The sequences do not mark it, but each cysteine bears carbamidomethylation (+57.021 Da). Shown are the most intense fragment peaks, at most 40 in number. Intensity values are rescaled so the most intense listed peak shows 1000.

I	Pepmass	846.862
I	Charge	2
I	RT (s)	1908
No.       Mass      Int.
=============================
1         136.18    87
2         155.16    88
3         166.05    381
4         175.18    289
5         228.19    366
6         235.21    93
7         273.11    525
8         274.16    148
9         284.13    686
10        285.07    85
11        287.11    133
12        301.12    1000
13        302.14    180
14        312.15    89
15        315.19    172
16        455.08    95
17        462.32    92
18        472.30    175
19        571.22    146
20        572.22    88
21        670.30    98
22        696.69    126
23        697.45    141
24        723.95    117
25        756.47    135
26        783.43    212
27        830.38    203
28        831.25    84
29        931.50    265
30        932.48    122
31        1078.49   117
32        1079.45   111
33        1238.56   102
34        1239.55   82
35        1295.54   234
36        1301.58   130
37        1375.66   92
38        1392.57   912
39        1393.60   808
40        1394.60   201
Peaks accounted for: 175.18 = y1 +R | 312.15 = y2 +H | 472.30 = y3 +C | 571.22 = y4 +V | 670.30 = y5 +V | 830.38 = y6 +C | 931.50 = y7 +T | 1078.49 = y8 +F | 1238.56 = y9 +C | 1295.54 = y10 +G | 1392.57 = y11 +P | 301.12 = b2 +YH | 455.08 = b4 +PG | 1375.66 = y11-17 | 756.47 = y12-18(2+) | 273.11 = a2 | 831.25 = y6 13C | 932.48 = y7 13C | 1239.55 = y9 13C | 1393.60 = y11 13C
Proposed sequence: YHPGCFTCVVCHR
Conf.: 0.99
Modifications: only the fixed ones
Formula: C72H105N23O19S3
Explained intensity: 61%
Cleavages seen: 11 of 12
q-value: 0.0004
From protein: Thyroid receptor-interacting protein 6 (TRIP6, Q15654)
Location: 358-370
Species: Homo sapiens
Measured neutral mass: 1691.709 Da
Cleavage: one end was not made by the enzyme

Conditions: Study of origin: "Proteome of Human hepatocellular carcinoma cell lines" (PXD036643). The sample under study is from Homo sapiens. Experimental condition: run type: fraction series; strain: HCCLM3; material: cultured cells; health: hepatocellular carcinoma; medium: DMEM with 10% fetal bovine serum; extract: whole-cell lysate tryptic peptides, high-pH reversed-phase fractionated; fraction: 5. Proteins were digested with trypsin. Acquired on Q Exactive HF with HCD. MS2 resolution: low (0.5 m/z tolerance).